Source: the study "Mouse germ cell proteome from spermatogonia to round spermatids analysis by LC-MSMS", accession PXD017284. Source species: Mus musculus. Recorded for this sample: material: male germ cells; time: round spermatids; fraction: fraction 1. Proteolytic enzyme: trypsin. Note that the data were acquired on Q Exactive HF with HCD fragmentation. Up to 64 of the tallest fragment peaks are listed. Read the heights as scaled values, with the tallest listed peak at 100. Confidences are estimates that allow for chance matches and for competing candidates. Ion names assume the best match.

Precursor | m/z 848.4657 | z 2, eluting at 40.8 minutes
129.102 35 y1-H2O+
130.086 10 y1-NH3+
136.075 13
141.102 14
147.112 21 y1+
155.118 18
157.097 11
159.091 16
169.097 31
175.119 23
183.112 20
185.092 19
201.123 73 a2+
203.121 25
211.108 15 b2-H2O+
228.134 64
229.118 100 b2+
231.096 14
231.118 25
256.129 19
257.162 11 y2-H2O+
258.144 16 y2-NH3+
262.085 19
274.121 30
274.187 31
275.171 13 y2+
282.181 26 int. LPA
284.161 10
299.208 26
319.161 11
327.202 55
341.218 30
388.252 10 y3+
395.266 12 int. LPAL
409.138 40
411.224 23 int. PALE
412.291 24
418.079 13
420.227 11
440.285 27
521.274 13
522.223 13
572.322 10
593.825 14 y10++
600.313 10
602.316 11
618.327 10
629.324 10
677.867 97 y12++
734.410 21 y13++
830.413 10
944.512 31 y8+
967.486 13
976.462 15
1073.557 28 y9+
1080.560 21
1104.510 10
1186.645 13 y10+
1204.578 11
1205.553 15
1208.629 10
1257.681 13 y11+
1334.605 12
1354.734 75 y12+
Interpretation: EVLPALEGNKEQIQK, 0.99
Explained intensity: 44% | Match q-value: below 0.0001 | From protein: Prefoldin subunit 2 (Pfdn2, O70591) | Protein's organism: Mus musculus